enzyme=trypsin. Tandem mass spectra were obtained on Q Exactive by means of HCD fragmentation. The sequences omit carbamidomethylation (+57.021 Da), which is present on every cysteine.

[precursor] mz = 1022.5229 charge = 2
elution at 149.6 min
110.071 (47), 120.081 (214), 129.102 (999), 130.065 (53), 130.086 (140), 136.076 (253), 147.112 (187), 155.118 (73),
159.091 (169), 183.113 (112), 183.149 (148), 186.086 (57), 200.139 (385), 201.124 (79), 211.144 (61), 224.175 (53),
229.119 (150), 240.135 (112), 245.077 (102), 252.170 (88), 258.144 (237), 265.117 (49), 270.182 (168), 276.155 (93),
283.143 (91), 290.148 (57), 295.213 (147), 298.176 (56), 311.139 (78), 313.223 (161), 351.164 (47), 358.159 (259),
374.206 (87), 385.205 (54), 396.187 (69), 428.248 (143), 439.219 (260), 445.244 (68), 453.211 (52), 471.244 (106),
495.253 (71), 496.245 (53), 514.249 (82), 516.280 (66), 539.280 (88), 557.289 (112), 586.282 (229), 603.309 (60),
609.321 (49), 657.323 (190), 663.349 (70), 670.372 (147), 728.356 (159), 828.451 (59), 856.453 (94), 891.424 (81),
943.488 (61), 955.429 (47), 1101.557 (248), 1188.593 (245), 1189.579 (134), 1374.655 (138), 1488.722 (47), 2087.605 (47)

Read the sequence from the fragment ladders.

The precursor ion at m/z 1022.5229 carries charge 2+, so its neutral mass is 2043.031 Da.

y ions in order from the C-terminus, measured from water plus a proton (19.018):
y1 147.112: +128.094 = K
y2 276.155: +129.043 = E
y3 439.219: +163.064 = Y
y4 586.282: +147.063 = F
y5 657.323: +71.041 = A
y6 728.356: +71.033 = A
y7 891.424: +163.068 = Y
y9 1101.557: +210.133 = a gap (could be L/I + P, in either order)
y10 1188.593: +87.036 = S
y11 1374.655: +186.062 = W
From the end of the y ladder to the whole peptide (MH+): 669.38 = a gap that this step does not resolve

Starting from a proton (1.007), the b series reads from the N-terminus:
b2 200.139: +199.132 = a gap (could be A + K, in either order)
b3 313.223: +113.084 = L/I
b4 428.248: +115.025 = D
b5 557.289: +129.041 = E
b6 670.372: +113.083 = L/I
b7 856.453: +186.081 = W
b8 943.488: +87.035 = S

So far the sequence reads [199.132]LDELWS[210.133]YAAFYEK, with masses in place of the unread parts. Each L may be isoleucine.

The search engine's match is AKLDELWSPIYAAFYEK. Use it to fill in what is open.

199.132 = AK (calculated 199.132)
210.133 = PI (calculated 210.137)
Calculated mass 2043.035 Da; observed 2043.031 Da.

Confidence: 99%
What each peak is: 147.112 y(1) +K | 276.155 y(2) +E | 439.219 y(3) +Y | 586.282 y(4) +F | 657.323 y(5) +A | 728.356 y(6) +A | 891.424 y(7) +Y | 1101.557 y(9) +PI | 1188.593 y(10) +S | 1374.655 y(11) +W | 200.139 b(2) +AK | 313.223 b(3) +L | 428.248 b(4) +D | 557.289 b(5) +E | 670.372 b(6) +L | 856.453 b(7) +W | 943.488 b(8) +S | 129.102 y(1)-H2O | 130.086 y(1)-NH3 | 258.144 y(2)-H2O | 183.113 b(2)-NH3 | 295.213 b(3)-H2O | 539.280 b(5)-H2O | 183.149 internal PI-CO | 201.124 internal LD-CO | 211.144 internal PI | 229.119 internal LD | 245.077 internal DE | 283.143 internal FY-CO | 290.148 internal AAF | 298.176 internal SPI | 311.139 internal FY | 358.159 internal LDE | 374.206 internal PIY | 445.244 internal PIYA | 453.211 internal YAAF | 471.244 internal LDEL | 516.280 internal PIYAA | 663.349 internal PIYAAF | 120.081 imm. F | 136.076 imm. Y | 159.091 imm. W